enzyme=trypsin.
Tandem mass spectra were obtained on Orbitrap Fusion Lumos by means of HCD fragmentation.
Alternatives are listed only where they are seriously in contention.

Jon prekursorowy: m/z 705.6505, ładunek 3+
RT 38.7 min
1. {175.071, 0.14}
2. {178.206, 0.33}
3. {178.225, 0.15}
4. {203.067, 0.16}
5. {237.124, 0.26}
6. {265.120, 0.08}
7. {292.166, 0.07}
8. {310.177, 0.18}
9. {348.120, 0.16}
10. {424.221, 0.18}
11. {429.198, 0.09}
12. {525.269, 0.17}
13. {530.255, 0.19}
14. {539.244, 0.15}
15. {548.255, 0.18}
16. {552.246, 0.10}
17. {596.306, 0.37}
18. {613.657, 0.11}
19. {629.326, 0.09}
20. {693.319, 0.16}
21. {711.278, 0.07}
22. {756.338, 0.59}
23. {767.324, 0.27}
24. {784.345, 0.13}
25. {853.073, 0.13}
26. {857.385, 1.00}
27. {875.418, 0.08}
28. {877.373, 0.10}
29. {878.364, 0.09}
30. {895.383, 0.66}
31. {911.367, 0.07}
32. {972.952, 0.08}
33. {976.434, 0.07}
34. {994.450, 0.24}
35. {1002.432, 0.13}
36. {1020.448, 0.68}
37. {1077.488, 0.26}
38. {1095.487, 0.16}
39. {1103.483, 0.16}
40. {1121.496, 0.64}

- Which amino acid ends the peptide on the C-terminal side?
  Lysine (K)

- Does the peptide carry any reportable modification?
  Yes. Reportable: carbamidomethylation on C13.

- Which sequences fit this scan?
    DSYKSGEQVTYTC[Carbamidomethyl]ATNYK (prob. 0.99)

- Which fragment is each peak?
  a2 (175.071) | b2 (203.067) | internal TY-CO (237.124) | internal TY (265.120) | y2-H2O (292.166) | y2 (310.177) | b3-H2O (348.120) | y3 (424.221) | y7++ (429.198) | y4 (525.269) | b10-H2O++ (539.244) | b10++ (548.255) | y9-H2O++ (552.246) | y5 (596.306) | y6 (756.338) | b7 (767.324) | y7 (857.385) | y15++ (875.418) | b8-H2O (877.373) | b8-NH3 (878.364) | b8 (895.383) | b9-H2O (976.434) | b9 (994.450) | y8-H2O (1002.432) | y8 (1020.448) | b10-H2O (1077.488) | y9-H2O (1103.483) | y9 (1121.496)

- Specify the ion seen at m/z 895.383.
  The peak at m/z 895.383 is assigned to b8, which represents the first 8 residues (DSYKSGEQ), charge 1+.